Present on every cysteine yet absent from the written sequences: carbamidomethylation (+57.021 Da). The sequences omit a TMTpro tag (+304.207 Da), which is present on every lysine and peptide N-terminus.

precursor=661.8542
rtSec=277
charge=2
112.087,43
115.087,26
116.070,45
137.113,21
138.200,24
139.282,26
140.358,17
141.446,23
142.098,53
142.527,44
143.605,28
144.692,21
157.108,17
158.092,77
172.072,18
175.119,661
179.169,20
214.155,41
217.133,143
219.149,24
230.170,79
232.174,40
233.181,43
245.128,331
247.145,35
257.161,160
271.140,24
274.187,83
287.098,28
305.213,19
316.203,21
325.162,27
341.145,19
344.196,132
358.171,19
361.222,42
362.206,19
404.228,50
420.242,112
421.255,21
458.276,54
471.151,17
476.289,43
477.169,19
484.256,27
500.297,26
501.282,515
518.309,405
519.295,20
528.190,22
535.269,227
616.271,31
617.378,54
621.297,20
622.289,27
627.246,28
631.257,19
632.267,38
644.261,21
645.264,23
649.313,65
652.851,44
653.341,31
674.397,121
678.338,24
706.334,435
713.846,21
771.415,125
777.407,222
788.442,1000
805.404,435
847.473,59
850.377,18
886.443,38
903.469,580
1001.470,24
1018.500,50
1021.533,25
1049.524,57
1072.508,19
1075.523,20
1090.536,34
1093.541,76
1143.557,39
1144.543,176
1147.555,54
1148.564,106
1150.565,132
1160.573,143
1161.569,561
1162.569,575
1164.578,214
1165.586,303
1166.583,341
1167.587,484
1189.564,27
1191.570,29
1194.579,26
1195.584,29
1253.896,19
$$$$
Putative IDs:
1. DDNGVPFVR [confident]
Modifications: only the fixed ones | Formula: C52[13C]7H92N14[15N]2O18 | Explained intensity: 58% | Backbone bonds with an ion: 8 of 8 | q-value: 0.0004 | Taxon: Homo sapiens | Order not shown by the fragments: none
Fragment assignments: immonium R-NH3 at 112.087, y1-H2O at 157.108, y1-NH3 at 158.092, internal NG at 172.072, y1 at 175.119, internal PF-CO at 217.133, internal FV-CO at 219.149, internal PF at 245.128, internal FV at 247.145, y2-NH3 at 257.161, internal NGV at 271.140, y2 at 274.187, internal DNG at 287.098, cleaved tag at 305.213, internal VPF at 344.196, y3-NH3 at 404.228, b1 at 420.242, y3 at 421.255, y4-H2O at 500.297, y4-NH3 at 501.282, y4 at 518.309, b2 at 535.269, y5 at 617.378, b3 at 649.313, precursor-H2O^2+ at 652.851, precursor-NH3^2+ at 653.341, y6 at 674.397, a4 at 678.338, b4 at 706.334, y7-NH3 at 771.415, a5 at 777.407, y7 at 788.442, b5 at 805.404, y8-NH3 at 886.443, y8 at 903.469, a7 at 1021.533, b7 at 1049.524

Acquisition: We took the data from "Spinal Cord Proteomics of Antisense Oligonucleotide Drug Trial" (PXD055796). organism=Homo sapiens. Protease used: trypsin. Acquisition: HCD on Orbitrap Astral.